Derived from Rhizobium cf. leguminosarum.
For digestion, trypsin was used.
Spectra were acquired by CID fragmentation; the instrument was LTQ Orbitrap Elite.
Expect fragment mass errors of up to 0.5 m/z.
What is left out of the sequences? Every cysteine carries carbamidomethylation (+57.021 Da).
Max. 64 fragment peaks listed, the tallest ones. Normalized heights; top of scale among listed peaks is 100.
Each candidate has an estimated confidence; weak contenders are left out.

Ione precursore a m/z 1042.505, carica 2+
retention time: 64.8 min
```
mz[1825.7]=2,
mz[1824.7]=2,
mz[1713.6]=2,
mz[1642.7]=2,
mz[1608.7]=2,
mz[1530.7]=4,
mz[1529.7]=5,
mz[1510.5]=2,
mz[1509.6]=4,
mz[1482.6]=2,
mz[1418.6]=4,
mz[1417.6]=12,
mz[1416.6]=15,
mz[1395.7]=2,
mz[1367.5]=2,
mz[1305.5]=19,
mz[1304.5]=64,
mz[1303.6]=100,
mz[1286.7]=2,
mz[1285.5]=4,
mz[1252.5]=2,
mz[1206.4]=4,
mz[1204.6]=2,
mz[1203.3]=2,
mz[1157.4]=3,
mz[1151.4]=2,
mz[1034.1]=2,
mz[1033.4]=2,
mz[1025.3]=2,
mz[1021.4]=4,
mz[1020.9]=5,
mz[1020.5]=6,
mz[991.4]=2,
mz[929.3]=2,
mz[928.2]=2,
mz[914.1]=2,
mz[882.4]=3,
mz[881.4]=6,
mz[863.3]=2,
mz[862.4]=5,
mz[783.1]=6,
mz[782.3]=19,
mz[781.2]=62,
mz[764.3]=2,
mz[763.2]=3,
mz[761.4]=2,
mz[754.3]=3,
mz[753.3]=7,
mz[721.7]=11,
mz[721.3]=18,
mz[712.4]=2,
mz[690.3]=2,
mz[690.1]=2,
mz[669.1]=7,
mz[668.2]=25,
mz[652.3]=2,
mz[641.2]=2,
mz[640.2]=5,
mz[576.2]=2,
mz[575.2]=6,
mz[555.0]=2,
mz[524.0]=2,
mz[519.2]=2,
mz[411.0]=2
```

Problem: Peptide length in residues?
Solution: Length: 19 residues.

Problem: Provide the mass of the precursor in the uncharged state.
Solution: Using (m/z − 1.00728) × 2, the mass is 2082.995 Da.

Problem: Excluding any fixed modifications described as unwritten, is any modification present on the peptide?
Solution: No modifications to list.

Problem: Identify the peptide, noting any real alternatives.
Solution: AGECHLIPYPNAADVSELK 0.99

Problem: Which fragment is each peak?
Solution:
| m/z | ion |
|---|---|
| 555.0 | b5 |
| 575.2 | y5 |
| 576.2 | y5 iso1 |
| 640.2 | a6 |
| 668.2 | b6 |
| 669.1 | b6 iso1 |
| 690.3 | y6 |
| 753.3 | a7 |
| 761.4 | y7 |
| 763.2 | b7-H2O |
| 781.2 | b7 |
| 782.3 | b7 iso1 |
| 914.1 | y16++ |
| 1033.4 | precursor-H2O++ |
| 1206.4 | y11 |
| 1252.5 | b11 |
| 1285.5 | y12-H2O |
| 1286.7 | y12-H2O iso1 |
| 1303.6 | y12 |
| 1304.5 | y12 iso1 |
| 1416.6 | y13 |
| 1417.6 | y13 iso1 |
| 1509.6 | b14 |
| 1510.5 | b14 iso1 |
| 1529.7 | y14 |
| 1530.7 | y14 iso1 |
| 1608.7 | b15 |
| 1824.7 | b17 |
| 1825.7 | b17 iso1 |

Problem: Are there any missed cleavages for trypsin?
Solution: It has none.